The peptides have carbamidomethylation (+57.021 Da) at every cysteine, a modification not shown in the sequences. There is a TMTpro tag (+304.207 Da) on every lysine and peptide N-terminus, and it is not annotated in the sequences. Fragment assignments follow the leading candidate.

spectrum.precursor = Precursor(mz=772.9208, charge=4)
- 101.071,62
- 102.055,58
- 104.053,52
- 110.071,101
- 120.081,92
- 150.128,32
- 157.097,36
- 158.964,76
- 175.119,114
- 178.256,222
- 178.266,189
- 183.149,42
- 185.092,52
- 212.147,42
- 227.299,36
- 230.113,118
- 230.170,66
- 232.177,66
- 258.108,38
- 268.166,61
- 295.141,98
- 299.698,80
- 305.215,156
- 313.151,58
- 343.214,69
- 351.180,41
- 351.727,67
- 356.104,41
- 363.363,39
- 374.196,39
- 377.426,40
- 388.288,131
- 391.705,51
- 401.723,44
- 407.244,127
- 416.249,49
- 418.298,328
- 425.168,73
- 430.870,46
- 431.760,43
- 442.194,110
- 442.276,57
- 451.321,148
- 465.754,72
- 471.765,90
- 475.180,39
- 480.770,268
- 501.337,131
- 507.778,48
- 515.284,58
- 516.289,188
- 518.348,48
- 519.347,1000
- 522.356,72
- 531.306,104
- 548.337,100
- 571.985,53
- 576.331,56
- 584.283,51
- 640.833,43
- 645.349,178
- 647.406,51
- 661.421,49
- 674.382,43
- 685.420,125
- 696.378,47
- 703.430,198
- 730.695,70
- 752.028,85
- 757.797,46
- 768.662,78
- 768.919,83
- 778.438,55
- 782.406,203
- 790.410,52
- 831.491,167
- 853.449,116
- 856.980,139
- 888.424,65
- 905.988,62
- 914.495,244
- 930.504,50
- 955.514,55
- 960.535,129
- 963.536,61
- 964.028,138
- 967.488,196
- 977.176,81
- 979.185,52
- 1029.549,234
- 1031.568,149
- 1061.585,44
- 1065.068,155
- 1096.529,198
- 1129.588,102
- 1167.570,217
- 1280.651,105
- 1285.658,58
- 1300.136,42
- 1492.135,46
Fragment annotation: [(101.071, "imm(Q)"), (102.055, "imm(E)"), (104.053, "imm(M)"), (110.071, "imm(H)"), (157.097, "internal PS-CO"), (175.119, "y1"), (185.092, "internal PS"), (230.113, "internal QE-CO"), (258.108, "internal QE"), (295.141, "internal PSQ-H2O"), (305.215, "whole tag"), (313.151, "internal PSQ"), (351.180, "internal HNV"), (391.705, "y6^2"), (418.298, "b1"), (442.194, "internal PSQE"), (501.337, "b2-H2O"), (519.347, "b2"), (531.306, "y4"), (548.337, "internal DK"), (584.283, "y10^2"), (640.833, "y11^2"), (645.349, "y5"), (647.406, "internal VDK"), (661.421, "internal DKL"), (685.420, "b4-H2O"), (703.430, "b4"), (768.662, "precursor-NH3^4"), (768.919, "precursor-NH3^4 13C"), (782.406, "y6"), (831.491, "b5"), (853.449, "y7"), (856.980, "y12^2"), (905.988, "y13-NH3^2"), (914.495, "y13^2"), (955.514, "y14-NH3^2"), (960.535, "b6"), (964.028, "y14^2"), (967.488, "y8"), (1029.549, "y15^2"), (1031.568, "b7"), (1061.585, "b14^2"), (1065.068, "y16^2"), (1096.529, "y9"), (1129.588, "y17^2"), (1167.570, "y10"), (1280.651, "y11"), (1285.658, "y20^2")]
Assignment: LTPSQEAMVDKLAENAHNVWAR
Certainty: high, 99%
Formula: C123[13C]14H220N34[15N]4O40S
Precursor error: +3.9 ppm
Share of listed intensity explained: 63%
Bond coverage: 18 of 21
Source protein: Ryanodine receptor 2 (Ryr2, E9Q401)
Protein's organism: Mus musculus
Measured neutral mass: 3087.654 Da
Residues the ladder does not order: P3-S4, V19-A21

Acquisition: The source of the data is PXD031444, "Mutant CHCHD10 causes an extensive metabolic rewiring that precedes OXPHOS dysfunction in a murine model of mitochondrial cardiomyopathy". The sample under study is from Mus musculus. Recorded for this sample: material: heart. Protein cleavage by trypsin. Note that the data were acquired on Orbitrap Fusion Lumos with HCD fragmentation.